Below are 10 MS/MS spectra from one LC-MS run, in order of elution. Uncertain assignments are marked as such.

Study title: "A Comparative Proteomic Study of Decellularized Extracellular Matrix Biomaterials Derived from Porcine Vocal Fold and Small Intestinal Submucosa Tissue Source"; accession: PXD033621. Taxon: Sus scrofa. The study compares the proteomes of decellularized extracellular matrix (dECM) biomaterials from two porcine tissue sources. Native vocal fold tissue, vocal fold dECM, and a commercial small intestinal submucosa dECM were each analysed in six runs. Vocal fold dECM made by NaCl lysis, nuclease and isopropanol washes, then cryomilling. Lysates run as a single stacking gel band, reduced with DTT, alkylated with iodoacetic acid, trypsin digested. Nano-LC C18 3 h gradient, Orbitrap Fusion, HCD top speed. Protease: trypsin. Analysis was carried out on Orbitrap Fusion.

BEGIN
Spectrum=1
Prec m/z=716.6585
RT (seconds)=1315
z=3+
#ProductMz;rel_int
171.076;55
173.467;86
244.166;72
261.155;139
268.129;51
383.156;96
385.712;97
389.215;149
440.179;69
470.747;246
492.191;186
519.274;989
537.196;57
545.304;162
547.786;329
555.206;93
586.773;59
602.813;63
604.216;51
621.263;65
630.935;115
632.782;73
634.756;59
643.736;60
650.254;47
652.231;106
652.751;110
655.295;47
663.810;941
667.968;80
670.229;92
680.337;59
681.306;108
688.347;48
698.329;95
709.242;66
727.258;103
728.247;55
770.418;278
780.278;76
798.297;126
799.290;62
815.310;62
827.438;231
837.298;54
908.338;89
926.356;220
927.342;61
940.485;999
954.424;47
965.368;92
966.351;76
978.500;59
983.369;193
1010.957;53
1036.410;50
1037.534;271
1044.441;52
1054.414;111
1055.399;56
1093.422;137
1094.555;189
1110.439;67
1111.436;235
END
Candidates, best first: unknown
Precursor neutral mass: 2146.954 Da

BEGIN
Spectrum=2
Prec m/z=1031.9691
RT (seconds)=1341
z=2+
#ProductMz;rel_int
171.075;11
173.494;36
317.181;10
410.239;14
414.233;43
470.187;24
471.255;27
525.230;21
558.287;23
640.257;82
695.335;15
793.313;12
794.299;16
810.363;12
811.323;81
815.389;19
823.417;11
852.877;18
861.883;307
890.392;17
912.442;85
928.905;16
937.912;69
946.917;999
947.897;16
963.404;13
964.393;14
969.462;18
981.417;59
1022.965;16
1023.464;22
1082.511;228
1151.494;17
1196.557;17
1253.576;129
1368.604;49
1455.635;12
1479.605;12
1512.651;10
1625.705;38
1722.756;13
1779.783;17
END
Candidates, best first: no confident match
Precursor neutral mass: 2061.924 Da

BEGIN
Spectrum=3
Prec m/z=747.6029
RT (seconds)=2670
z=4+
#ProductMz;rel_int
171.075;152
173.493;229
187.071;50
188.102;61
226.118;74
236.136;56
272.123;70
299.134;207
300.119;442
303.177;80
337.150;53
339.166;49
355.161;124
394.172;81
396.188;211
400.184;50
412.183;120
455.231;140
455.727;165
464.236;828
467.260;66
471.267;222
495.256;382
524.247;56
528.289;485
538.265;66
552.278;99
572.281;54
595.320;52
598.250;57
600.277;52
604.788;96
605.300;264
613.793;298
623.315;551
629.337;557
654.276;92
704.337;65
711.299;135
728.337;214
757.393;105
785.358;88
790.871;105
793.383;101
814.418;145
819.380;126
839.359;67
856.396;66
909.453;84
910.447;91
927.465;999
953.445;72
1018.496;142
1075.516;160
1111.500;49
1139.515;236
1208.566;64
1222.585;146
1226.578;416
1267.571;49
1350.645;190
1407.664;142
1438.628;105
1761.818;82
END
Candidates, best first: unassigned
Precursor neutral mass: 2986.382 Da

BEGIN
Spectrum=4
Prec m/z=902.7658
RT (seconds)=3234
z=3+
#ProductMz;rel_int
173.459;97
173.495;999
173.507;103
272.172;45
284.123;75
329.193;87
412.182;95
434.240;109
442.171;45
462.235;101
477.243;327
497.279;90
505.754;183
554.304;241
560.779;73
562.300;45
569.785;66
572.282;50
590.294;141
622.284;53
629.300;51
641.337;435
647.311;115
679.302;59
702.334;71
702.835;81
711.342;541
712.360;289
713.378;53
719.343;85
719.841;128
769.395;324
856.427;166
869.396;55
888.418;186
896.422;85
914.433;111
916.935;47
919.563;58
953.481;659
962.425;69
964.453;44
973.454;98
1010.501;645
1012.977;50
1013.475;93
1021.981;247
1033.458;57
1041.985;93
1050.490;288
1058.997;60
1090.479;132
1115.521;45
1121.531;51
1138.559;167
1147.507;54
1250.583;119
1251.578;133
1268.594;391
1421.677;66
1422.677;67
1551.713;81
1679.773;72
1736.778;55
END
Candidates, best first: unknown
Precursor neutral mass: 2705.276 Da

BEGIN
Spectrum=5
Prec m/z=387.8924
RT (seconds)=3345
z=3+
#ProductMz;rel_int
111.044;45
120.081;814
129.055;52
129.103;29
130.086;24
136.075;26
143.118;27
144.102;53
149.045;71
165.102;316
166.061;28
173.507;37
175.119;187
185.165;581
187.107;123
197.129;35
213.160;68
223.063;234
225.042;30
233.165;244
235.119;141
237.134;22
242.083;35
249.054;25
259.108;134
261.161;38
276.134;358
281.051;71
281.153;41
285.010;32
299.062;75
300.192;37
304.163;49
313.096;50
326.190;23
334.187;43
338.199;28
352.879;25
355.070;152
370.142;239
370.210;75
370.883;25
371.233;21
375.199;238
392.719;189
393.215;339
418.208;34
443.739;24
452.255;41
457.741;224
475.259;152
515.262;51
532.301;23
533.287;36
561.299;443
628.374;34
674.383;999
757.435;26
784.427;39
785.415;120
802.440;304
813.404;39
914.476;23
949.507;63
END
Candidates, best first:
1. FIQVLKEER (speculative)
2. FIVQLKEER (speculative)
The order of two neighbouring residues is in doubt.
Precursor neutral mass: 1160.655 Da
Annotated peaks (top candidate): F immonium = 120.081 | y(1) = 175.119 | a(2) = 233.165 | b(2) = 261.161 | y(4)++ = 281.153 | y(2) = 304.163 | y(4) = 561.299 | y(5) = 674.383

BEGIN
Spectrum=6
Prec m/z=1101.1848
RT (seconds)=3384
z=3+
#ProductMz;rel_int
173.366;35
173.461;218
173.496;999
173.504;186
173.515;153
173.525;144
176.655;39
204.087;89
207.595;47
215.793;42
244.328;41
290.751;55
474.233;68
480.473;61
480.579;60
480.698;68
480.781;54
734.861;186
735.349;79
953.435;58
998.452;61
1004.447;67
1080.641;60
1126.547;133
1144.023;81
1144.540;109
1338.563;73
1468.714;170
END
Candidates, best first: no peptide assigned
Precursor neutral mass: 3300.533 Da

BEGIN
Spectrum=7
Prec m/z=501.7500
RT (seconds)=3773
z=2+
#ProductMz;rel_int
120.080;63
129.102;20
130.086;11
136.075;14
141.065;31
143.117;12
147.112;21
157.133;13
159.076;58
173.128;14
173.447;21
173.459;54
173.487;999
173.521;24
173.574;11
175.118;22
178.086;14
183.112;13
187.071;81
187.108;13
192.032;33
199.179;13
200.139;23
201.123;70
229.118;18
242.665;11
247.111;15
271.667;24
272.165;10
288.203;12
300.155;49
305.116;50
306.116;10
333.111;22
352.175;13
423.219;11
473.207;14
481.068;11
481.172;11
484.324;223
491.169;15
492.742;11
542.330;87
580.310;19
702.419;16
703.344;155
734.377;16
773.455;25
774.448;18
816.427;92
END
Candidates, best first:
1. EGIPGM(ox)PGTK (speculative)
Precursor neutral mass: 1001.485 Da
Annotated peaks: y(1)-H2O = 129.102 | y(1)-NH3 = 130.086 | y(1) = 147.112 | a(2) = 159.076 | b(2) = 187.071 | b(3) = 300.155 | y(7)++ = 352.175 | parent-H2O++ = 492.742 | y(7) = 703.344 | y(8) = 816.427

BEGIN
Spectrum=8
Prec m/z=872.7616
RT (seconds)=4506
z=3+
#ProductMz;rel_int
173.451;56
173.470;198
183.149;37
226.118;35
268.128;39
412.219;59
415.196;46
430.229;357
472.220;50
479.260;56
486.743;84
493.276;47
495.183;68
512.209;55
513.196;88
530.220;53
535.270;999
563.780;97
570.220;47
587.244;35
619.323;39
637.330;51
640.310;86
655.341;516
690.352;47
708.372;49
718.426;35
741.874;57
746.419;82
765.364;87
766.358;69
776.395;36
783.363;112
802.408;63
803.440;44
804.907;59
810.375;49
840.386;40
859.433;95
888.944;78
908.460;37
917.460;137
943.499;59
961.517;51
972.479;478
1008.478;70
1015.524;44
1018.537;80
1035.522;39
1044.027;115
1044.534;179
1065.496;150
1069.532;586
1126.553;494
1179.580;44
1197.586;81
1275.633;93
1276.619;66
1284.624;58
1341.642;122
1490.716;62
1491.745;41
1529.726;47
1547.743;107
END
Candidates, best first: unassigned
Precursor neutral mass: 2615.263 Da

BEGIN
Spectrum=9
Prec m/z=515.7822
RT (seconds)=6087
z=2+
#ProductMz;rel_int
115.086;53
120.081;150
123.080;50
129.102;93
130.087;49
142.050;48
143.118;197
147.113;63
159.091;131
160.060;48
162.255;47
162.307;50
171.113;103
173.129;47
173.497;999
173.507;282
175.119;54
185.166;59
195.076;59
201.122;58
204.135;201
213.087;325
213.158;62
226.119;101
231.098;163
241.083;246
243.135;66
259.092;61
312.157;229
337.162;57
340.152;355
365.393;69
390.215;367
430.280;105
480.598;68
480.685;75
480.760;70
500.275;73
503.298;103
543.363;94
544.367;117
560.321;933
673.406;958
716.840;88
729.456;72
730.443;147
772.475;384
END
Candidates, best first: not identified
Precursor neutral mass: 1029.550 Da

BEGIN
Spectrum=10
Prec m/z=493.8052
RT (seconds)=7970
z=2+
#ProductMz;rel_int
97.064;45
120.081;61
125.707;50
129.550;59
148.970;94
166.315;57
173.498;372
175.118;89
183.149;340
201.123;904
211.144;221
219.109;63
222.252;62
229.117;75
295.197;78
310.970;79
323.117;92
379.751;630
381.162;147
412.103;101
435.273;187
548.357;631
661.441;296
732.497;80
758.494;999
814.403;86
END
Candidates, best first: no peptide assigned
Precursor neutral mass: 985.596 Da